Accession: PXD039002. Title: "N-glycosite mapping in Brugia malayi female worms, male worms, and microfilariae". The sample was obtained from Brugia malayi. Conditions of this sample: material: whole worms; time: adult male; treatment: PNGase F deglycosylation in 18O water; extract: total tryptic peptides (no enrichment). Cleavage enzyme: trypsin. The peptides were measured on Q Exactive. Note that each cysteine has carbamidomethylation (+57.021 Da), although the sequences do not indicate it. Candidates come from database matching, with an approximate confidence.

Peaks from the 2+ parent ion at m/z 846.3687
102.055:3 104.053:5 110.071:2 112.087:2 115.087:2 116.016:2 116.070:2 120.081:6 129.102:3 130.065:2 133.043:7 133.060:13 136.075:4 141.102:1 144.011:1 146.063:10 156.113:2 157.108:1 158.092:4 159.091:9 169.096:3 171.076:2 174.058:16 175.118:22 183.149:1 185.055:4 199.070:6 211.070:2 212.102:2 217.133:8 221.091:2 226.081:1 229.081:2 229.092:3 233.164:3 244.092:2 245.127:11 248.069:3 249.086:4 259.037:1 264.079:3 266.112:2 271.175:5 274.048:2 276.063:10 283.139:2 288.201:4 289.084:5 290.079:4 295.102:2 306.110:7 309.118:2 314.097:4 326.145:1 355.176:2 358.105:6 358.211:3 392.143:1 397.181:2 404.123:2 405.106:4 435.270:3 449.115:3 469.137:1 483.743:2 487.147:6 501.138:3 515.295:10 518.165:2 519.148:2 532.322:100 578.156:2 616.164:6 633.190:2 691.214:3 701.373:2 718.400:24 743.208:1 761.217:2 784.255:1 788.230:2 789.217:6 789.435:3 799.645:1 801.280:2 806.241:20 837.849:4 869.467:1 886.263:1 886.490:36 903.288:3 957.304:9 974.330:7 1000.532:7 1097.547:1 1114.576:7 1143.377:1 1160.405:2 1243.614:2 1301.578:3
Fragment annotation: {"Imm-E": 102.055, "Imm-M": 104.053, "Imm-R-NH3": 112.087, "Imm-F": 120.081, "Imm-C(cam)": 133.043, "int(PA-CO)": 141.102, "a1": 146.063, "y1-H2O": 157.108, "y1-NH3": 158.092, "Imm-W": 159.091, "int(PA)": 169.096, "b1": 174.058, "y1": 175.118, "int(NP)": 212.102, "int(PF-CO)": 217.133, "int(EN-H2O)": 226.081, "int(NN)": 229.092, "int(EN)": 244.092, "int(PF)": 245.127, "int(DC-CO)": 248.069, "y2-NH3": 271.175, "int(DC)": 276.063, "int(NPA)": 283.139, "y2": 288.201, "b2": 289.084, "int(CE)": 290.079, "int(NNP)": 326.145, "int(PAW)": 355.176, "int(PFL)": 358.211, "int(NNPA)": 397.181, "int(CEN)": 404.123, "int(DCE)": 405.106, "y3": 435.270, "b3": 449.115, "y4-NH3": 515.295, "int(CENN)": 518.165, "int(DCEN)": 519.148, "y4": 532.322, "b4": 578.156, "y5-NH3": 701.373, "y5": 718.400, "b6-H2O": 788.230, "b6-NH3": 789.217, "y6": 789.435, "b6": 806.241, "parent-NH3++": 837.849, "y7-NH3": 869.467, "b7-NH3": 886.263, "y7": 886.490, "b7": 903.288, "b8-NH3": 957.304, "b8": 974.330, "y8": 1000.532, "y9-NH3": 1097.547, "y9": 1114.576, "b9-NH3": 1143.377, "b9": 1160.405, "y10": 1243.614}
Best match: (+42.01)-MDCENNPAWPFLR
Certainty: 0.99
Other contenders: n/a
Molecular formula: C74H106N20O22S2; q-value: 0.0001; Protein: Myosin heavy chain B (MHC B), putative (Bm3307, A0A4E9FJB5); Measured neutral mass: 1690.723 Da